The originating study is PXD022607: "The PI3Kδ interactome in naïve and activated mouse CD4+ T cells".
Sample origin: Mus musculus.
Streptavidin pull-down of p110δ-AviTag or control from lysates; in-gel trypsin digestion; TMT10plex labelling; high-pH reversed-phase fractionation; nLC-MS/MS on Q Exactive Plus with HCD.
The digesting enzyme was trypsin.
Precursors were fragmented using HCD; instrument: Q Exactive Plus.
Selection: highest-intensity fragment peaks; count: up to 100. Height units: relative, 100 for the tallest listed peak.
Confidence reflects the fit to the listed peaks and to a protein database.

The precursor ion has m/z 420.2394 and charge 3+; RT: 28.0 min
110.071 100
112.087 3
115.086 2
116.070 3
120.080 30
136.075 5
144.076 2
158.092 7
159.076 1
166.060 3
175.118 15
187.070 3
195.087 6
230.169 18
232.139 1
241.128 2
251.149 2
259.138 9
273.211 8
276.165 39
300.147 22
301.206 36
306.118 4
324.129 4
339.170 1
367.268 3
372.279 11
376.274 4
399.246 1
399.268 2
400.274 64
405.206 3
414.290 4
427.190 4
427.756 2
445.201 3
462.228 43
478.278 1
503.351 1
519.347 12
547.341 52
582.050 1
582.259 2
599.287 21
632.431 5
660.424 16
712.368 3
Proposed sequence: [TMT6plex]-AVFLHGETR
Chance of being right: 99%
Mods: a TMT 6/10/11-plex tag on the N-terminus; Calculated mass: 1257.7033 Da; Backbone bonds with an ion: 8 of 8; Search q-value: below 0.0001; From protein: Ribonuclease P protein subunit p30 (Rpp30, O88796); Location: 227-235; Organism: Mus musculus
Assignments: {"175.12": "y1 +R", "276.17": "y2 +T", "405.21": "y3 +E", "462.23": "y4 +G", "599.29": "y5 +H", "300.15": "y5²⁺", "712.37": "y6 +L", "301.21": "b1 +[TMT6plex]-A", "400.27": "b2 +V", "547.34": "b3 +F", "660.42": "b4 +L", "399.25": "b5²⁺ +H", "427.76": "b6²⁺ +G", "158.09": "y1-NH3", "259.14": "y2-NH3", "445.20": "y4-NH3", "582.26": "y5-NH3", "273.21": "a1", "372.28": "a2", "519.35": "a3", "632.43": "a4", "159.08": "internal GE-CO", "187.07": "internal GE", "195.09": "internal HG", "251.15": "internal LH", "306.12": "internal HGE-H2O", "324.13": "internal HGE", "110.07": "imm H", "112.09": "imm R-NH3", "120.08": "imm F", "230.17": "cleaved tag"}